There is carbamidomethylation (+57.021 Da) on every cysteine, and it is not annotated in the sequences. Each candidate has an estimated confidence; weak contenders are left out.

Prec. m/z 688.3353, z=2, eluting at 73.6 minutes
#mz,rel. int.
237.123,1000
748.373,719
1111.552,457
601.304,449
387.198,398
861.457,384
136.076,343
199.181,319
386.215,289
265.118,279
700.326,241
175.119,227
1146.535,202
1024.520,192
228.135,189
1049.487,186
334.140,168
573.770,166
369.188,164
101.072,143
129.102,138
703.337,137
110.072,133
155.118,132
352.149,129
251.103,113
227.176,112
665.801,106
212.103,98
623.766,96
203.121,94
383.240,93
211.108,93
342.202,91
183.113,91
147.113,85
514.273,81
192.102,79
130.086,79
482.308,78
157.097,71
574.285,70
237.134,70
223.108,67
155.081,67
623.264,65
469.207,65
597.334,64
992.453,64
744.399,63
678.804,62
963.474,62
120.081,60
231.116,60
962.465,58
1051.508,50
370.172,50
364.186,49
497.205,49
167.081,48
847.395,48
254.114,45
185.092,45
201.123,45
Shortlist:
1. TYSYLFSQPNR, probability 0.99
Mods: none
Chemical formula: C63H90N16O19
Mass error: -0.6 ppm
Explained intensity: 55%
Observed mass: 1374.656 Da
Order taken from the database: T1-Y2, P9-N10
Matched peaks: 175.119 [y1 +R], 386.215 [y3 +PN], 514.273 [y4 +Q], 601.304 [y5 +S], 748.373 [y6 +F], 861.457 [y7 +L], 1024.520 [y8 +Y], 1111.552 [y9 +S], 265.118 [b2 +TY], 352.149 [b3 +S], 369.188 [y3-NH3], 334.140 [b3-H2O], 497.205 [b4-H2O], 237.123 [a2], 212.103 [int. PN], 223.108 [int. YS-CO], 251.103 [int. YS], 364.186 [int. SYL], 101.072 [imm(Q)], 120.081 [imm(F)], 136.076 [imm(Y)]

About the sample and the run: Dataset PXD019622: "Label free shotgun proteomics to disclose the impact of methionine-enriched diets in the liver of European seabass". Sampled organism(s): Dicentrarchus labrax. Digested with trypsin. Instrument = Q Exactive.